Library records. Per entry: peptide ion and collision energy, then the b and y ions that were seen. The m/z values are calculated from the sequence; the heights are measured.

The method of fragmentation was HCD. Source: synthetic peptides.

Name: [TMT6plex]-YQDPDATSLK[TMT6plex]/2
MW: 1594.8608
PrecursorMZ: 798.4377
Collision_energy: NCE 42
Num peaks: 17
376.276 66 y1
393.234 67 b1
489.360 20 y2
521.292 33 b2
576.392 23 y3
636.319 100 b3
677.440 12 y4
733.372 1 b4
748.477 23 y5
848.399 20 b5
863.504 3 y6
919.436 5 b6
960.556 32 y7
1020.484 3 b7
1075.583 3 y8
1107.516 3 b8
1203.642 1 y9

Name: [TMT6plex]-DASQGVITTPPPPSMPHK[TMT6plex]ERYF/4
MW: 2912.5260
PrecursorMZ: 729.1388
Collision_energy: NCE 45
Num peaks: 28
166.086 2 y1
243.129 3 y3++
345.197 17 b1
416.234 16 b2
485.251 15 y3
503.266 20 b3
507.601 2 y10+++
539.952 2 y11+++
554.809 2 y6++
603.335 19 y7++
614.293 3 y4
631.325 26 b4
668.855 2 y8++
688.346 100 b5
712.371 6 y9++
760.898 21 y10++
787.415 36 b6
809.424 21 y11++
810.435 7 b19+++
857.950 5 y12++
900.499 4 b7
971.551 2 y5
1205.663 9 y7
1336.703 1 y8
1423.735 2 y9
1520.788 7 y10
1617.841 5 y11
1714.894 2 y12

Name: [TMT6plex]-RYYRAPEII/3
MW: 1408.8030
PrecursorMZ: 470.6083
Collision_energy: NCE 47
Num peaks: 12
132.102 100 y1
193.639 65 b1++
245.186 15 y2
275.171 15 b2++
356.703 45 b3++
386.271 40 b1
434.753 60 b4++
470.272 15 b5++
518.798 25 b6++
549.335 20 b2
583.319 30 b7++
712.398 60 b3

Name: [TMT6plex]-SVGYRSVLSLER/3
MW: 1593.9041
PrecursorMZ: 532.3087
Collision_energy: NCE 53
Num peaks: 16
175.119 100 y1
304.162 8 y2
317.202 50 b1
396.732 16 b5++
416.271 27 b2
417.246 5 y3
440.248 9 b6++
473.292 46 b3
489.782 5 b7++
504.278 13 y4
546.324 2 b8++
590.328 2 y10++
617.362 10 y5
636.355 9 b4
716.430 3 y6
803.462 7 y7

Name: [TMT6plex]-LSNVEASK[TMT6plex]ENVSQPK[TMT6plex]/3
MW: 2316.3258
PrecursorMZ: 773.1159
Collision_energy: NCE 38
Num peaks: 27
343.254 12 b1
376.276 9 y1
430.286 6 b2
473.328 57 y2
544.329 9 b3
601.387 3 y3
643.398 5 b4
644.387 5 b8++
688.419 10 y4
694.419 1 y8++
708.909 6 b9++
737.935 2 y9++
765.930 12 b10++
772.440 8 b5
773.454 100 y10++
787.488 3 y5
815.464 8 b11++
837.975 3 y11++
843.477 5 b6
858.980 5 b12++
887.509 2 y12++
901.530 3 y6
923.010 6 b13++
930.509 3 b7
944.531 2 y13++
988.047 5 y14++
1030.573 2 y7